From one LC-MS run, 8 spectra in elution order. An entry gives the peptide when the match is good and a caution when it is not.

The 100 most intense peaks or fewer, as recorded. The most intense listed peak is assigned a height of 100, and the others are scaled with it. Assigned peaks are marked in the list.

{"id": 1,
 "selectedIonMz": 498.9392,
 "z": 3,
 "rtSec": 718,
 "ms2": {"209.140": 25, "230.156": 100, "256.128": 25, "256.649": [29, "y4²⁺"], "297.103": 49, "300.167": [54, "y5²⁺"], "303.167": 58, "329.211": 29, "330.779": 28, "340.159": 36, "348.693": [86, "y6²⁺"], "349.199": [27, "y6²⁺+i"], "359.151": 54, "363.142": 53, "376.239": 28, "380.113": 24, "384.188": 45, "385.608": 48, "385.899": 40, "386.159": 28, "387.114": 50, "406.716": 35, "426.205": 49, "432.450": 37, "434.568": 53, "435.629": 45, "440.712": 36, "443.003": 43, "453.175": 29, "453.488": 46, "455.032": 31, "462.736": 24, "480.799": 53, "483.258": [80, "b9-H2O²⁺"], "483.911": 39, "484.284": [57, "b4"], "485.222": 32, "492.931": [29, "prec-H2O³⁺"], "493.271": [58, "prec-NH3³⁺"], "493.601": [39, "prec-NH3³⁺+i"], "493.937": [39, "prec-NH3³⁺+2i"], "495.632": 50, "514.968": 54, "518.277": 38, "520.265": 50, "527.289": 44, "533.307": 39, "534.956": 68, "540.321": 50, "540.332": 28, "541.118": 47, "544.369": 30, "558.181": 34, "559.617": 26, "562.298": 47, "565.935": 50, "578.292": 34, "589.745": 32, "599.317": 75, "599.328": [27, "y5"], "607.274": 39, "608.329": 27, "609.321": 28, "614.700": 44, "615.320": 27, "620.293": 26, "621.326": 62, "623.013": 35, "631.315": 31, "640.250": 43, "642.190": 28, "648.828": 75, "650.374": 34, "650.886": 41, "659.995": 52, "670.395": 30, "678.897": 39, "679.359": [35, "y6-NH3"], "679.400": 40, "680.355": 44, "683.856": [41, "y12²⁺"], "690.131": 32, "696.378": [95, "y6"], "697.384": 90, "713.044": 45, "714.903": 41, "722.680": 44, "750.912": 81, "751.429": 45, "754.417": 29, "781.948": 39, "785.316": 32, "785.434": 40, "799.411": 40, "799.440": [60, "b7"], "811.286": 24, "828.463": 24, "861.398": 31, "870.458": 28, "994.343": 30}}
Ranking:
1. KNLQSLDPSHRIS: 40%

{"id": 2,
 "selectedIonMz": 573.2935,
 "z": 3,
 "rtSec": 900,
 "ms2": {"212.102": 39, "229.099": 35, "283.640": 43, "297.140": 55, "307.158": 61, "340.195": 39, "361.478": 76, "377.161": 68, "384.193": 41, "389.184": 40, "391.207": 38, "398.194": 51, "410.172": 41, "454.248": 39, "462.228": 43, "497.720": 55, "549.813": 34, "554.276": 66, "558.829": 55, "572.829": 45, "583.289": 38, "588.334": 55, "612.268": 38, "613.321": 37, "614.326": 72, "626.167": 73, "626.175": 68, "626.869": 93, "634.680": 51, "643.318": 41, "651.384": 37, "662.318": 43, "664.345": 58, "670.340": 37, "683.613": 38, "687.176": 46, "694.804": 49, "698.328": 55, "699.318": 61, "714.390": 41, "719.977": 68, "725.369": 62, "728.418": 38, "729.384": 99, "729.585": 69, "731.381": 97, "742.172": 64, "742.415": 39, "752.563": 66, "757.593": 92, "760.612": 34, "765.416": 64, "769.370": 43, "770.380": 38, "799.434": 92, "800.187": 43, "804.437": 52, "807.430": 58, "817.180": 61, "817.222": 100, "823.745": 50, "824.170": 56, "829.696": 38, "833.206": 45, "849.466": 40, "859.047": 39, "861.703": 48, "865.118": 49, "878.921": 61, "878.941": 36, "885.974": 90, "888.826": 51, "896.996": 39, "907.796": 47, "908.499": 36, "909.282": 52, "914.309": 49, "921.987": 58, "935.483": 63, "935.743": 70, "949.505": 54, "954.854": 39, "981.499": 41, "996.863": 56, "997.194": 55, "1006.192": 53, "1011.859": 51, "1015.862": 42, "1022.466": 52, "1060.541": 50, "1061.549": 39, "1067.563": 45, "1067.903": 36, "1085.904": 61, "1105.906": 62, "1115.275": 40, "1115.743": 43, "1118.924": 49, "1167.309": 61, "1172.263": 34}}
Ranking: no peptide assigned

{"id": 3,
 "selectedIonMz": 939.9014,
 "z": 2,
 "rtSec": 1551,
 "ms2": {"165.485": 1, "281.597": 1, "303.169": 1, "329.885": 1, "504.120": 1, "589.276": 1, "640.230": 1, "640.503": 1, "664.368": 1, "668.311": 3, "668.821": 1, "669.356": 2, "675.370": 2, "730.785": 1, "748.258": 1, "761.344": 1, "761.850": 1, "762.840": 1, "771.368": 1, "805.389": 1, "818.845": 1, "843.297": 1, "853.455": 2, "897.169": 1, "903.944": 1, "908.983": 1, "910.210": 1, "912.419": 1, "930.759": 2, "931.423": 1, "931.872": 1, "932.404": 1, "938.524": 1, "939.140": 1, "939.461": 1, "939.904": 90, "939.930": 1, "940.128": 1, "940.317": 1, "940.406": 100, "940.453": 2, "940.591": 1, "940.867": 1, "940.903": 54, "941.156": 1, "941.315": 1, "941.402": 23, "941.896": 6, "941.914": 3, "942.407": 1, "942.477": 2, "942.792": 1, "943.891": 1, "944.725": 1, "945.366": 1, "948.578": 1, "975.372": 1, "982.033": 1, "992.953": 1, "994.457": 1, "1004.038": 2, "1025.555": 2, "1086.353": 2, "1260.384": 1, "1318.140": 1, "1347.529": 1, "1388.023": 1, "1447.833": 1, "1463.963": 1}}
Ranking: unassigned

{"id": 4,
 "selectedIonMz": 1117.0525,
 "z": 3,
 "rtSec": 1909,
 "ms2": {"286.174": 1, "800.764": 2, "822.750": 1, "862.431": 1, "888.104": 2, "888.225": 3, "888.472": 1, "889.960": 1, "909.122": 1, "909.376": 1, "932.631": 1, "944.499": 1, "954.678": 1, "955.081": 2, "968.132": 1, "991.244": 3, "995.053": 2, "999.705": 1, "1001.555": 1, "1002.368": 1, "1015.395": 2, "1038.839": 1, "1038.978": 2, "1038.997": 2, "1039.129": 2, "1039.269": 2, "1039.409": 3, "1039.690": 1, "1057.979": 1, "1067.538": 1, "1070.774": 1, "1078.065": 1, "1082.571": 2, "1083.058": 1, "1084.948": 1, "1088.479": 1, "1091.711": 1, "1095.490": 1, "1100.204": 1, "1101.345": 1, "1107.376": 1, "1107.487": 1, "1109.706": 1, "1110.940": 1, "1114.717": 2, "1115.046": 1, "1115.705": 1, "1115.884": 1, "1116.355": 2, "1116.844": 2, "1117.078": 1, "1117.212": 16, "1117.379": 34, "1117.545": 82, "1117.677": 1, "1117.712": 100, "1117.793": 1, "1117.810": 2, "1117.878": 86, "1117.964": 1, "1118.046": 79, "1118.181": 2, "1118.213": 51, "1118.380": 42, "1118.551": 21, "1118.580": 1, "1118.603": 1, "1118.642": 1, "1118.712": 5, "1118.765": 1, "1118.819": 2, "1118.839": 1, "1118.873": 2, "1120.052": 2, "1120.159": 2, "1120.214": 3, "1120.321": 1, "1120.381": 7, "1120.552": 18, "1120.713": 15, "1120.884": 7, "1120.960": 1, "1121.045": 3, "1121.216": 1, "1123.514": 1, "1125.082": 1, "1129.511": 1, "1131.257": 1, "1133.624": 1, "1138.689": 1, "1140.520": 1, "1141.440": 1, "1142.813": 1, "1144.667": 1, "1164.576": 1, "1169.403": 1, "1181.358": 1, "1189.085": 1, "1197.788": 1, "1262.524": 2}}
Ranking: no peptide assigned

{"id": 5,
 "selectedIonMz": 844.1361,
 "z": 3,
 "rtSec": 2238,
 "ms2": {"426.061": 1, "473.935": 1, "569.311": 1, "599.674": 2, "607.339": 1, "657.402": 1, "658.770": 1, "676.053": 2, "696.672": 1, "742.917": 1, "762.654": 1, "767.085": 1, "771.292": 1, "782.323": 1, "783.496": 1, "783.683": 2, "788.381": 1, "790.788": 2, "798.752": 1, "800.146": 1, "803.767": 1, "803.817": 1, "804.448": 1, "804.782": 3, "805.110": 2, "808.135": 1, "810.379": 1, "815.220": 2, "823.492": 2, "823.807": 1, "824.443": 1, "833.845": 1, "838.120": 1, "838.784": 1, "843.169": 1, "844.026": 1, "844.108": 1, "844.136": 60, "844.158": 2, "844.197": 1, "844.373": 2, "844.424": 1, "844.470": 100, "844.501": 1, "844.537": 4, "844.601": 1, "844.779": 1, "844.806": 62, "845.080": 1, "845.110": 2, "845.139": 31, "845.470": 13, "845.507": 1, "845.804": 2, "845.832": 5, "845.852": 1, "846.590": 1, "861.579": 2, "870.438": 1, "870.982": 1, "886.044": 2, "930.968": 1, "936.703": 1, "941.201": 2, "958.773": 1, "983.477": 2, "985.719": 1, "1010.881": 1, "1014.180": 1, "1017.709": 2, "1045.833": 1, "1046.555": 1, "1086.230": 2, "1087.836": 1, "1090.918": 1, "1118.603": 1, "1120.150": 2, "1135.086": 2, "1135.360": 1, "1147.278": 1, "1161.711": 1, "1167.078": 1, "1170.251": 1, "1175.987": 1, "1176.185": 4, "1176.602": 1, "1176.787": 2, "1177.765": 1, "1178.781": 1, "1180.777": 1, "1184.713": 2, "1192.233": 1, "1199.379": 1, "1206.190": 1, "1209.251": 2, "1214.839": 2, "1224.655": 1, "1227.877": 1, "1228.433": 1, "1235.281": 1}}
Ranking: unknown

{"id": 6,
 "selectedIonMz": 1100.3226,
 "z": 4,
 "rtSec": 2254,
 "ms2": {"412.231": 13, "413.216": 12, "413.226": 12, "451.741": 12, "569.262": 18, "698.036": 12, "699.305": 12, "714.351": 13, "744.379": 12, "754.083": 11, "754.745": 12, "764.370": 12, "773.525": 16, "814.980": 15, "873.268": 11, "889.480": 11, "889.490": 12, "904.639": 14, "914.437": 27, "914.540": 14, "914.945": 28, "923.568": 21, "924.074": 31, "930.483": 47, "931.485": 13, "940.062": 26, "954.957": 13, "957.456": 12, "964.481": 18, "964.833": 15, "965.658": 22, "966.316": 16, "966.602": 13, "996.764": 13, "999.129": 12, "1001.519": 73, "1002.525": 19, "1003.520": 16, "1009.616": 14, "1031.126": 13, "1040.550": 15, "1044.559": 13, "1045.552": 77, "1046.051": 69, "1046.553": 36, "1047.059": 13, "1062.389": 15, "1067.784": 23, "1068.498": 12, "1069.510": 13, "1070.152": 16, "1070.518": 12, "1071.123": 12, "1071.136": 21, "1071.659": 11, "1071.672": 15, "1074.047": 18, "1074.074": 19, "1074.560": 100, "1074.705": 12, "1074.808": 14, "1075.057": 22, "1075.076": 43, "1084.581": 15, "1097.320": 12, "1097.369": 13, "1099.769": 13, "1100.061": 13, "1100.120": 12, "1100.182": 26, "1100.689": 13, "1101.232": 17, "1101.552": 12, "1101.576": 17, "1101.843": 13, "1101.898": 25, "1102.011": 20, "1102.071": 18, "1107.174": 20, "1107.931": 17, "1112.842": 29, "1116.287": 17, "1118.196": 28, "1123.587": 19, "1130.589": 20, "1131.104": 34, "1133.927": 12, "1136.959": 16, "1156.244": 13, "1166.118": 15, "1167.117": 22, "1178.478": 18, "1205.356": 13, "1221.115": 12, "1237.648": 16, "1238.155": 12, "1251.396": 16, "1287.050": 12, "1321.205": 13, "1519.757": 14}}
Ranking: unassigned

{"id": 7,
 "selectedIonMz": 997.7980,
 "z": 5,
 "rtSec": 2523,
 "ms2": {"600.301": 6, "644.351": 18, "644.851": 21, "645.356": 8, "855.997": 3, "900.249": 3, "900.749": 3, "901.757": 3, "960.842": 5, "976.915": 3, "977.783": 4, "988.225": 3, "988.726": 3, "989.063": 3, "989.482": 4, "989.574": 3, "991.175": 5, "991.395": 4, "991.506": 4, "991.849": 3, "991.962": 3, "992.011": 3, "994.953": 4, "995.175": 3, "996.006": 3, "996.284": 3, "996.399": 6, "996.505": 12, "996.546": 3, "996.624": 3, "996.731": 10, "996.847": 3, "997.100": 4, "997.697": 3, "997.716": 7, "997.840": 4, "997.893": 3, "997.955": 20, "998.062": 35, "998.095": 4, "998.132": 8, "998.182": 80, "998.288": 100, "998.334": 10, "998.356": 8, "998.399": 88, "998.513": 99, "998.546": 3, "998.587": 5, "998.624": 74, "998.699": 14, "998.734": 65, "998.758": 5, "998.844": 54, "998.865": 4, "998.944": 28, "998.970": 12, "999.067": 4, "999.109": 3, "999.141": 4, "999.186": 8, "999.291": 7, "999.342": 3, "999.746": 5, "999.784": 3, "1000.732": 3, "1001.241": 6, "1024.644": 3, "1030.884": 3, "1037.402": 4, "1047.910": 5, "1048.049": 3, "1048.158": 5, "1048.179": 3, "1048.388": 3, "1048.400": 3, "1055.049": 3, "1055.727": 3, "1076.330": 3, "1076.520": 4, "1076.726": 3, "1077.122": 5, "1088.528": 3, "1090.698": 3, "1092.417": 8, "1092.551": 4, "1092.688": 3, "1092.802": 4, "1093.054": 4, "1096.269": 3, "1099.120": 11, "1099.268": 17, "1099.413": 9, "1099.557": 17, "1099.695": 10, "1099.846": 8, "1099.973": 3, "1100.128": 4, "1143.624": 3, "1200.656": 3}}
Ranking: unidentified

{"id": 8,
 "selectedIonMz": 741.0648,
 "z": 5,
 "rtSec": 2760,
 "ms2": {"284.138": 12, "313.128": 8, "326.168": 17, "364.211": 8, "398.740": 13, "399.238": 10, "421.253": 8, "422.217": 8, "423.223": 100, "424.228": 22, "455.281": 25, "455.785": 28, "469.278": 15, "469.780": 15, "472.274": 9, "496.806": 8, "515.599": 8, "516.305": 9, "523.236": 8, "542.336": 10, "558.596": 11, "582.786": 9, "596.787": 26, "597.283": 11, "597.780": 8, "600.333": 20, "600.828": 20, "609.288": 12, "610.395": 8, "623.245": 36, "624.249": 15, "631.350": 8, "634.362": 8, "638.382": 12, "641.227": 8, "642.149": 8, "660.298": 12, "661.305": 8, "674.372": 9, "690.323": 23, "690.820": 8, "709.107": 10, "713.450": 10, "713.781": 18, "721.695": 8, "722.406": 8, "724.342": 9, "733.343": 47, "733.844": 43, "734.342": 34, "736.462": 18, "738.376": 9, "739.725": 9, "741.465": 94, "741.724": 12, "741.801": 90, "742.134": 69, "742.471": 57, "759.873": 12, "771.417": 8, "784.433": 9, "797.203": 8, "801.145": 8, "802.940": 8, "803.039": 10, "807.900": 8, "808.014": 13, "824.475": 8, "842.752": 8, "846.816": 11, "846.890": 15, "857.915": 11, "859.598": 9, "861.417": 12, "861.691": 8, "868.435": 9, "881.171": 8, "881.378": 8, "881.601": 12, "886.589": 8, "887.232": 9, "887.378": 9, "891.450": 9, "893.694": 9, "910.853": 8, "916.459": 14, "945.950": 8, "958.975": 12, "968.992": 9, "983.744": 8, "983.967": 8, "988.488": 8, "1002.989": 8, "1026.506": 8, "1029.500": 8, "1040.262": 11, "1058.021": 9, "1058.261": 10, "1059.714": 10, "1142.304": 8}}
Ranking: no peptide assigned

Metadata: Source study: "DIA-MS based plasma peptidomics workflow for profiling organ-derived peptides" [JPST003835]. The sample was obtained from Mus musculus. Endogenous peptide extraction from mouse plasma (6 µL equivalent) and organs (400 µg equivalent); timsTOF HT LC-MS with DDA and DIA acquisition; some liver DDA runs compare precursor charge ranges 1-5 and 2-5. Sample details: material: hippocampus; extract: endogenous peptide extract. There was no protease digestion in this experiment. These spectra were measured on timsTOF HT.